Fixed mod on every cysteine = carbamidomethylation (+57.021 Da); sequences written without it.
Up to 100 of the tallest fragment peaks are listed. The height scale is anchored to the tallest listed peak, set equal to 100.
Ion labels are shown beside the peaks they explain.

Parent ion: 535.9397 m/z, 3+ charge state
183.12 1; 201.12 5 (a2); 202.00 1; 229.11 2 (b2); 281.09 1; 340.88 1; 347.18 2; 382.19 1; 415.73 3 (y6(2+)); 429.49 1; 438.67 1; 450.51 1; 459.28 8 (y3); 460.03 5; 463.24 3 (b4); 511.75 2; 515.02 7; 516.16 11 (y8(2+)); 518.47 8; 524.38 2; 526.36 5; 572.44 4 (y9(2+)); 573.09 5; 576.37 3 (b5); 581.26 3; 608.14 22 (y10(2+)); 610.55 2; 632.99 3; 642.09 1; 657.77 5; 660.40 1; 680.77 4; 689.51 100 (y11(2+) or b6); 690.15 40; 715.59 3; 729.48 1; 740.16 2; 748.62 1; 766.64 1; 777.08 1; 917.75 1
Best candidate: DIYALISDQKHM[Oxidation]R
Certainty: almost certain
Modified residues: oxidation on M12
Chemical formula: C69H112N20O22S
Intensity explained: 59%
Cleavages seen: 6 of 12
Taxon: Homo sapiens
Neutral mass: 1604.797 Da
Stretches of unproven order: D1-I2, I6-S7, D8-K10, H11-R13

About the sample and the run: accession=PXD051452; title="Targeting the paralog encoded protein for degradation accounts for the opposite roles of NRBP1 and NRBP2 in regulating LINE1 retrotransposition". Origin (species): Homo sapiens. The study asks how the paralogous pseudokinases NRBP1 and NRBP2 regulate LINE1 retrotransposition. Endogenous NRBP1/2 was immunoprecipitated from MCF-7 cells with an antibody recognising both proteins and compared with a normal rabbit IgG control, in three replicates, to define the interactome. Sample details: strain: MCF-7; material: cells; extract: immunoprecipitate, in-gel trypsin digest. The protein sample was treated with trypsin for digestion. Fragment tolerance: 0.5 m/z.